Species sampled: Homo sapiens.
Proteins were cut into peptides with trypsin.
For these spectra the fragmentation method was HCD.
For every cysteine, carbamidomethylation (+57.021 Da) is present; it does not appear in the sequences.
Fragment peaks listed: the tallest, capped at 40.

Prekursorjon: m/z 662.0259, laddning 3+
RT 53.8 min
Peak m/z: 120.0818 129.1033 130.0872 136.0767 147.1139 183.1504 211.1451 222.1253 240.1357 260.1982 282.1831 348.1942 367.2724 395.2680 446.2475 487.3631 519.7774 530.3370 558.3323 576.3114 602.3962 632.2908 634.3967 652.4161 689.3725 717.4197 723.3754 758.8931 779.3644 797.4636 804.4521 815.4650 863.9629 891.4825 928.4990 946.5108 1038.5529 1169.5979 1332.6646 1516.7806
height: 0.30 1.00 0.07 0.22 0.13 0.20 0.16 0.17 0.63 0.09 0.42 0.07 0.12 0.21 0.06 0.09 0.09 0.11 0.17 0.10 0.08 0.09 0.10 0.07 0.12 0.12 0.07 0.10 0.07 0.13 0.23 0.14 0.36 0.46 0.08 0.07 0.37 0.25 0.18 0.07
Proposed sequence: EKPLALYMFSSN(+0.98)DKVIK
Certainty: high
Mods: deamidation on N12; Formula: C91H146N20O27S; Precursor error: +8.6 ppm; Cleavages seen: 13 of 16; Source protein: Aldehyde dehydrogenase, dimeric NADP-preferring (ALDH3A1, P30838); Location: 359-375; Protein's organism: Homo sapiens; Observed mass: 1983.056 Da
Annotated peaks:
  147.1139 y1
  260.1982 y2
  487.3631 y4
  602.3962 y5
  717.4197 y6
  804.4521 y7
  891.4825 y8
  446.2475 y8²⁺
  1038.5529 y9
  519.7774 y9²⁺
  1169.5979 y10
  1332.6646 y11
  723.3754 y12²⁺
  1516.7806 y13
  758.8931 y13²⁺
  863.9629 y15²⁺
  576.3114 y15³⁺
  815.4650 b7
  946.5108 b8
  129.1033 y1-H2O
  130.0872 y1-NH3
  240.1357 b2-H2O
  634.3967 b6-H2O
  797.4636 b7-H2O
  928.4990 b8-H2O
  183.1504 int. PL-CO
  211.1451 int. PL
  282.1831 int. PLA
  348.1942 int. ALY
  395.2680 int. PLAL
  558.3323 int. PLALY
  689.3725 int. PLALYM
  120.0818 F immonium
  136.0767 Y immonium